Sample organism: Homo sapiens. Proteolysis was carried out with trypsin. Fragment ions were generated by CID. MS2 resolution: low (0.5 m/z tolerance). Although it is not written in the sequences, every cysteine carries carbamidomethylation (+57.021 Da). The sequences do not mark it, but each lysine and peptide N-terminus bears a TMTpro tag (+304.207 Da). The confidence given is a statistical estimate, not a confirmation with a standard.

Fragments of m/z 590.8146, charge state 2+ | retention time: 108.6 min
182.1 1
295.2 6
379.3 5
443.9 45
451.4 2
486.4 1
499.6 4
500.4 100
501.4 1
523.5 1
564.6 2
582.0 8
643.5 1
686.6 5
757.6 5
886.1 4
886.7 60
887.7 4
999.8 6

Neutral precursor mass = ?
From (m/z − 1.00728) × 2 we get 1179.615 Da.

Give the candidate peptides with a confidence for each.
AFYAELY 99%

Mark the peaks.
182.1 y1 | 295.2 y2 | 523.5 b2 | 582.0 precursor-H2O++ | 686.6 b3 | 757.6 b4 | 886.7 b5 | 887.7 b5 iso1 | 999.8 b6

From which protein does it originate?
Proteasome activator complex subunit 2 (PSME2, Q9UL46), residues 211 to 217.

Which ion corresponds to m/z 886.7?
m/z: 886.7 | Ion: b5 | Description: the first 5 residues (AFYAE), charge 1+

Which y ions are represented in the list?
y1 and y2.

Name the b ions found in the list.
b2, b3, b4, b5 and b6.